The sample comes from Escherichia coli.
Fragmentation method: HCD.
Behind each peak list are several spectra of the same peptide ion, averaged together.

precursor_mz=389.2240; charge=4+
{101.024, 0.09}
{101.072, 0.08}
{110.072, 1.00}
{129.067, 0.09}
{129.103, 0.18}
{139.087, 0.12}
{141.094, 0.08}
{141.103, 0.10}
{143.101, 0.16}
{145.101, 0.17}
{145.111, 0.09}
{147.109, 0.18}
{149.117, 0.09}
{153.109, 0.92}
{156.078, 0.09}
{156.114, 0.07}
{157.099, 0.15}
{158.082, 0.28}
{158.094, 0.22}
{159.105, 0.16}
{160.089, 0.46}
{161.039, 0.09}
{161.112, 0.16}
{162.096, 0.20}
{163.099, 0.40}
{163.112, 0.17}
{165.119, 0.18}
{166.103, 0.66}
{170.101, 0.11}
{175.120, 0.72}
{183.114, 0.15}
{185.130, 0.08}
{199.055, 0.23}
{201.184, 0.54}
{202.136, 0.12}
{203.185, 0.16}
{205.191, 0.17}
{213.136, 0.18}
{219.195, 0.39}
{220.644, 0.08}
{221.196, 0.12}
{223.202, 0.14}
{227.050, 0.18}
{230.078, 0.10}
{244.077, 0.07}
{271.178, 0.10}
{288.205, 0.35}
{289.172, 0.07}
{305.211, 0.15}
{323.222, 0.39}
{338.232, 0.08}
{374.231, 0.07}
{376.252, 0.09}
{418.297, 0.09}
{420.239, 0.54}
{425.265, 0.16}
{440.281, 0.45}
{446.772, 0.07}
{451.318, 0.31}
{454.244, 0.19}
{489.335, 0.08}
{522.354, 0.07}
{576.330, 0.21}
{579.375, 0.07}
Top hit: (+304.21)-DVGVDNAGAK(+304.21)
Conf.: fairly high
Molecular formula: C52[13C]14H112N18[15N]2O22
Calculated monoisotopic mass: 1552.8670 Da
Bond coverage: 5 of 9
Taxon: Escherichia coli
Order taken from the database: V2-G3, V4-A7
Assignments:
ion	m/z
y(1)	451.32
y(2)	522.35
y(3)	579.38
b(1)	420.24
b(3)	576.33
tag ion	305.21